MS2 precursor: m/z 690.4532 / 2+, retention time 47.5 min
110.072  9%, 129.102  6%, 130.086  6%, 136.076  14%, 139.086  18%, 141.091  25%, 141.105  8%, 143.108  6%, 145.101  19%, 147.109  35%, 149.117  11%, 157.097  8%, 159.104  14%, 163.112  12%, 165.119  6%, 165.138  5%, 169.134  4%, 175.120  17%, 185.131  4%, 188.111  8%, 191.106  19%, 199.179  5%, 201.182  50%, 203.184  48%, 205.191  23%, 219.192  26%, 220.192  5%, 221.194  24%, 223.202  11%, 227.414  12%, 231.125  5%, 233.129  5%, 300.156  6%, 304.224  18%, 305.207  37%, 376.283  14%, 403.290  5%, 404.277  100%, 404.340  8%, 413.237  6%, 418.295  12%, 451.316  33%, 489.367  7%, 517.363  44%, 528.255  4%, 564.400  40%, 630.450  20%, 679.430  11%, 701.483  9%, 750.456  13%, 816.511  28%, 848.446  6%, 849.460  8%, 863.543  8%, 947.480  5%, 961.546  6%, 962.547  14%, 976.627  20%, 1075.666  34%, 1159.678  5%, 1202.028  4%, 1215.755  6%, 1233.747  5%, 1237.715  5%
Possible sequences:
* [iTRAQ8plex]-VLLADLK[iTRAQ8plex]: likely, 70%
* [iTRAQ8plex]-VILADLK[iTRAQ8plex]: long shot, 30%
The sequence fits with Ile and with Leu.
Matched peaks, assuming the first: b(1) = 404.277 | b(2) = 517.363 | y(2) = 564.400 | y(1) = 451.316 | b(5) = 816.511 | b(3) = 630.450 | y(6) = 976.627 | a(1) = 376.283 | y(4) = 750.456 | y(3) = 679.430 | b(4) = 701.483 | y(5) = 863.543 | a(2) = 489.367 | LLAD internal = 413.237 | LAD internal = 300.156

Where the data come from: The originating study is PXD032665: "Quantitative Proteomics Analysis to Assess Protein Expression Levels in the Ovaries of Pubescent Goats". Sample: Capra hircus. Protein cleavage by trypsin. The instrument was Q Exactive HF.